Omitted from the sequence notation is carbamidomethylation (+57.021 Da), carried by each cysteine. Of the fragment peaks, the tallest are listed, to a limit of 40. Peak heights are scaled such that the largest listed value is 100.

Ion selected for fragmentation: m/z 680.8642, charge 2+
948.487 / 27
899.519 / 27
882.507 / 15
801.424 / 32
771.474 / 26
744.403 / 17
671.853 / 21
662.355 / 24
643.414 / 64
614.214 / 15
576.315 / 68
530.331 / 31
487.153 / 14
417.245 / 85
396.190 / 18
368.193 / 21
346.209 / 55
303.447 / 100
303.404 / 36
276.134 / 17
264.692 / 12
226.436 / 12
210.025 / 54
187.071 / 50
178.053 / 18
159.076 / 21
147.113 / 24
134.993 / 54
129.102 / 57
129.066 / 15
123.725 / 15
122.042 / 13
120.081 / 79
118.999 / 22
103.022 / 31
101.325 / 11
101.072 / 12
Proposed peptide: ADAGFQQLIAAQK - firm
Mods: none
Calculated monoisotopic mass: 1359.7147 Da
Intensity explained: 47%
Organism: Drosophila virilis
Precursor neutral mass: 1359.714 Da
Assignments: 101.072 is Q immonium, 120.081 is F immonium, 129.066 is internal AG, 129.102 is y1-H2O, 147.113 is y1, 159.076 is a2, 187.071 is b2, 276.134 is internal FQ, 346.209 is y3, 417.245 is y4, 530.331 is y5, 643.414 is y6, 671.853 is parent-H2O++, 771.474 is y7, 882.507 is y8-NH3

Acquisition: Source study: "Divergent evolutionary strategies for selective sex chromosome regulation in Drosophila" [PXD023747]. Sample organism: Drosophila virilis. The sample: treatment: FLAG pull-down of MSL2vir-FLAG; extract: anti-FLAG affinity purification, on-bead tryptic digest. The sample was digested using trypsin. Setup: Q Exactive HF, HCD.